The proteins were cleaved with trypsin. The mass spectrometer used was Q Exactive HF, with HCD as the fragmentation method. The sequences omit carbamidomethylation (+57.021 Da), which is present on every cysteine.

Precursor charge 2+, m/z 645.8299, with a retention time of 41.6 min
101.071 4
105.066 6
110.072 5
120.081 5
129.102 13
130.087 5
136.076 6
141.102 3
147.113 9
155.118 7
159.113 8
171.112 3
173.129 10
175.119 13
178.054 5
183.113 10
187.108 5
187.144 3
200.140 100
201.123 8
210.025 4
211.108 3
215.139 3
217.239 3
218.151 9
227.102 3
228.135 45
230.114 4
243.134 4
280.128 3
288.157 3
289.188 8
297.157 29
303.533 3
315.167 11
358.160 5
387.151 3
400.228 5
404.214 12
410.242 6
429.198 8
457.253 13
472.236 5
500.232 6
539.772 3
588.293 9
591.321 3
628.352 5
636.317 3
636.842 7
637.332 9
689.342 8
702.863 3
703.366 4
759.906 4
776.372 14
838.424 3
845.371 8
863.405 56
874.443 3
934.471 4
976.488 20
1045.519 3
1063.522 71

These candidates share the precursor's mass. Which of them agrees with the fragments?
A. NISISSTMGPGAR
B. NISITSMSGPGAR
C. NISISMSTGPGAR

A

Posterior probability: 0.99
Marked peaks: IS-CO internal at 173.13, y1 at 175.12, IS-H2O internal at 183.11, a2 at 200.14, IS internal at 201.12, b2-NH3 at 211.11, b2 at 228.14, SIS internal at 288.16, b3-H2O at 297.16, b3 at 315.17, y4 at 400.23, b4-H2O at 410.24, y5 at 457.25, y6 at 588.29, y7 at 689.34, b7 at 703.37, y8 at 776.37, y9 at 863.41, y10 at 976.49, y11-H2O at 1045.52, y11 at 1063.52